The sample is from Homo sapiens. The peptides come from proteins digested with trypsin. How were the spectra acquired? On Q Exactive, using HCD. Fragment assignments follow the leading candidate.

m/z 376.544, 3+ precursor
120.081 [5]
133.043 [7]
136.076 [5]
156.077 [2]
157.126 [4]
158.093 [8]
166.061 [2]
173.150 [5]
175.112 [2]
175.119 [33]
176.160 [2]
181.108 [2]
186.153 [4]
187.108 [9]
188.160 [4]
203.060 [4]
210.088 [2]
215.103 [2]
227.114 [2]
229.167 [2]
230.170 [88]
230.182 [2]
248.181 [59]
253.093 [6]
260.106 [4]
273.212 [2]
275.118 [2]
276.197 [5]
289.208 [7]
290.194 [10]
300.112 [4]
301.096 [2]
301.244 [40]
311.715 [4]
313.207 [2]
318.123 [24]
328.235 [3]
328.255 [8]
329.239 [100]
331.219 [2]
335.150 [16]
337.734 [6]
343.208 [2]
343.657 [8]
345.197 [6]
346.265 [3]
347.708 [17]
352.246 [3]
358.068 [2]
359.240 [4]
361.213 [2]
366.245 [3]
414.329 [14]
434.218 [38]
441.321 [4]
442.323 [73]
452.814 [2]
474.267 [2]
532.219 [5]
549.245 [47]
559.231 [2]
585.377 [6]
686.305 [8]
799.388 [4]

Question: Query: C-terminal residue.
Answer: Residue: arginine (R).

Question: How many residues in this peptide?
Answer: The peptide is 7 residues long.

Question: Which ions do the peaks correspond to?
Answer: b1 329.239 | cleaved tag 230.170 | b2 442.323 | y4 549.245 | a1 301.244 | y3 434.218 | y1 175.119 | y2-NH3 318.123 | b4++ 347.708 | y2 335.150 | a2 414.329 | b3++ 290.194 | int DV-CO 187.108 | y5 686.305 | y1-NH3 158.093 | y5++ 343.657 | C(cam) immonium 133.043 | int HD 253.093 | y4-NH3 532.219 | y6 799.388 | int VC[Carbamidomethyl] 260.106 | int DV 215.103

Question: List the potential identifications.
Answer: [TMT6plex]-VIHDVC[Carbamidomethyl]R (prob. 99%)

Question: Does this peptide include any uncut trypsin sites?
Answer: No missed cleavages.

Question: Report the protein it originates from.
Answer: Fibrillin-1 (FBN1, P35555), residues 2408 to 2414.

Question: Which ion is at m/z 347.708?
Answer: Identity of m/z 347.708: b4++ - the first 4 residues (VIHD), charge 2+.